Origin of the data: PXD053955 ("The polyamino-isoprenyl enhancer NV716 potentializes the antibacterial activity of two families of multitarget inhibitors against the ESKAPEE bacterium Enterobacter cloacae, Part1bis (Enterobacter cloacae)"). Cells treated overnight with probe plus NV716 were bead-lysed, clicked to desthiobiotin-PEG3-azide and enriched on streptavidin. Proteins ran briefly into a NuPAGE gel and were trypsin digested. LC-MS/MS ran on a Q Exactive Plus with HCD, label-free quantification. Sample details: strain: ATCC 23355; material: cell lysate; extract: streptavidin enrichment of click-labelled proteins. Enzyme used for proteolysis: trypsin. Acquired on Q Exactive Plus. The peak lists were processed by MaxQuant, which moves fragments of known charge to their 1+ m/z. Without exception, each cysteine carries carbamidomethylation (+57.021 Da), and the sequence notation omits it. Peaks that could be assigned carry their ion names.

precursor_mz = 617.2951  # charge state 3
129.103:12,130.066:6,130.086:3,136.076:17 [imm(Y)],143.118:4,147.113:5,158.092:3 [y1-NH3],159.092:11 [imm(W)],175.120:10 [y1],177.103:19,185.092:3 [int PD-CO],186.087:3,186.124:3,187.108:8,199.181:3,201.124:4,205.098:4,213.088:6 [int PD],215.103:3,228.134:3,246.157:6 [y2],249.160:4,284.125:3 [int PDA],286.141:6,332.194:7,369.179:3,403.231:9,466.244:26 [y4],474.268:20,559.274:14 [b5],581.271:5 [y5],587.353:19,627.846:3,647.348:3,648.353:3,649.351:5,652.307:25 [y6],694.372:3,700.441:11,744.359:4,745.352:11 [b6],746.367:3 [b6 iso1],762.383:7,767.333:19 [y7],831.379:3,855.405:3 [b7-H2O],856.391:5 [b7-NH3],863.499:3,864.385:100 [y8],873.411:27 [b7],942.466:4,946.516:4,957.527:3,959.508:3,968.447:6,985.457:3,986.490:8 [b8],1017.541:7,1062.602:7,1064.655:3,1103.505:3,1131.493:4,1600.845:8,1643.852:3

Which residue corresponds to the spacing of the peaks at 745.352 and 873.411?
Difference 128.059, in line with glutamine (Q) (residue mass 128.059).

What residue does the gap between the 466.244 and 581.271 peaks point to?
Measured gap 115.027 versus residue mass 115.027: a match to aspartate (D).

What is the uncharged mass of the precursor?
Evaluating 3 × (m/z − 1.00728) gives 1848.863 Da.

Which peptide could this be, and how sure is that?
KTAEEWQIPDADGYAR
Match confidence: 0.99